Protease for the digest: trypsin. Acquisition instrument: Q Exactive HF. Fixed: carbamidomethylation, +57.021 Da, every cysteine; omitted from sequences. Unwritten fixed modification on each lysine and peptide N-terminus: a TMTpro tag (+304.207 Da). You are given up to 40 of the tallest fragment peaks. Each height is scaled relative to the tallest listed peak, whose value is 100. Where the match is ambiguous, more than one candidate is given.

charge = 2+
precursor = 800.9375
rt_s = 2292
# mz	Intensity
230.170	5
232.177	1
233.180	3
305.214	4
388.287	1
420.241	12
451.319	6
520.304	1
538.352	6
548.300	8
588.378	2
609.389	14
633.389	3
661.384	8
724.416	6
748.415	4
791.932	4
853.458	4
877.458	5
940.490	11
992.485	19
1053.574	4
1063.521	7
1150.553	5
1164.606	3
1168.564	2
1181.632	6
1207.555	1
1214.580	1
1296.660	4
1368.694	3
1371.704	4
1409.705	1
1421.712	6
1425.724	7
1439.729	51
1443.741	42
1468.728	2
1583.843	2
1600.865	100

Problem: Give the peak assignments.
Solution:
ion	m/z
y1+	451.319
y2+	538.352
y3+	609.389
y4+	724.416
y5+	853.458
y6+	940.490
y7+	1053.574
y8+	1181.632
b1+	420.241
b2+	548.300
b3+	661.384
b4+	748.415
b5+	877.458
b6+	992.485
b7+	1063.521
b8+	1150.553
y8-NH3+	1164.606
a2+	520.304
a3+	633.389
precursor-H2O++	791.932
precursor+	1600.865
whole tag	305.214

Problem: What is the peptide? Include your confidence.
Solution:
* DQLSEDASK (99%)